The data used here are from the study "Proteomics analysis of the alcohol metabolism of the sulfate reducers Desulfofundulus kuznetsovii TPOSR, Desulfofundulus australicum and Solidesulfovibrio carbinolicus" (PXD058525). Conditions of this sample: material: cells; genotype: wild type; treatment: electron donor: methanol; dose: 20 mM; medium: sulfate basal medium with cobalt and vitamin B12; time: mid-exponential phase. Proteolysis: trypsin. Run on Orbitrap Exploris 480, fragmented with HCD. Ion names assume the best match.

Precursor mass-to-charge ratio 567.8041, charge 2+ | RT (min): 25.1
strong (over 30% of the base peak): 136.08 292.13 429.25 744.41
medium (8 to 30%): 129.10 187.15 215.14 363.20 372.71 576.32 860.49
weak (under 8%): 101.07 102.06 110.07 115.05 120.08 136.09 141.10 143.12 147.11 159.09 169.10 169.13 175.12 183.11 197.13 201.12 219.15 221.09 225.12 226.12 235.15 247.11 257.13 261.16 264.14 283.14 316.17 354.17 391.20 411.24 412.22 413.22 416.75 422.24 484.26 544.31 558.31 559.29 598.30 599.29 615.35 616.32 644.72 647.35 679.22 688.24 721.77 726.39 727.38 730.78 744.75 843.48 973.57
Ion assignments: y(1) +K at 147.11; y(2) +N at 261.16; y(4) +PA at 429.25; y(5) +F at 576.32; y(6) +A at 647.35; y(7) +P at 744.41; y(7)^2+ at 372.71; y(8) +V at 843.48; y(8)^2+ at 422.24; b(3) +AGY at 292.13; b(4) +V at 391.20; b(6) +PA at 559.29; y(1)-H2O at 129.10; y(4)-H2O at 411.24; y(4)-NH3 at 412.22; y(7)-NH3 at 727.38; a(2) at 101.07; a(3) at 264.14; a(4) at 363.20; int PA-CO at 141.10; int PA at 169.10; int VP-CO at 169.13; int VP at 197.13; int GY at 221.09; int PAN at 283.14; int PAF at 316.17; int PAFP at 413.22; int PAFPA at 484.26; int PAFPAN at 598.30; imm(F) at 120.08; imm(Y) at 136.08
What it could be:
  AGYVPAFPANK - 0.99
PTMs: none
Chemical formula: C54H79N13O14
Monoisotopic mass: 1133.5869 Da
Bonds covered: 7 of 10
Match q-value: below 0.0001
From protein: ABC transporter substrate-binding protein (C3Y92_10905, A0A4P6HKE9)